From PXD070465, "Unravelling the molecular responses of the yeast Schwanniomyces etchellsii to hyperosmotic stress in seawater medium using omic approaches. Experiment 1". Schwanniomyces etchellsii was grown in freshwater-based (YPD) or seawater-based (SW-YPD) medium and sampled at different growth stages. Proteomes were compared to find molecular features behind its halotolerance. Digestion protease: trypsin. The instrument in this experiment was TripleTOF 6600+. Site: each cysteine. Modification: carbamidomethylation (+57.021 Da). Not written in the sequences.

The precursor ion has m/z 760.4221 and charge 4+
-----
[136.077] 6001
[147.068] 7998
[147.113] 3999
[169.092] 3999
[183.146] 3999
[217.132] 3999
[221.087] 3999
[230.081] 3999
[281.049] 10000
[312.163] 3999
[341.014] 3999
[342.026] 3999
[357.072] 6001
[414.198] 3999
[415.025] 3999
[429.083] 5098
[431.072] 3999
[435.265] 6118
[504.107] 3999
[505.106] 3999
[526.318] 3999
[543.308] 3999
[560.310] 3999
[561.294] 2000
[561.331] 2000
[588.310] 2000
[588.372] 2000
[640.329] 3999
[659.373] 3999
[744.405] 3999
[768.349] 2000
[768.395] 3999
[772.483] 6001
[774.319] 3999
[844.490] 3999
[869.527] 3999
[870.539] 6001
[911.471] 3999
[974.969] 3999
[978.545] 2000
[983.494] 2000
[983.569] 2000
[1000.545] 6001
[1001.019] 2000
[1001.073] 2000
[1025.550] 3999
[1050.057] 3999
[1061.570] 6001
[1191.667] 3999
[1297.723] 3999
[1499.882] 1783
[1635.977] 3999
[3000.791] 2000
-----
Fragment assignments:
435.27: y8^2
560.31: y5
561.33: y11-NH3^2
659.37: y6
772.48: y7
869.53: y8
1000.55: b18^2
1025.55: b9-H2O
1050.06: b19^2
1635.98: y15
ID: LMQKELATQESGSLLRDVVAPLVNVATR [0.90]
Modified residues: none
Elemental formula: C131H228N38O42S
Monoisotopic mass: 3037.6594 Da
Error: -0.0 ppm
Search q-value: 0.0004
Residues whose order the peaks leave open: L1-S13, L14-V18, N24-R28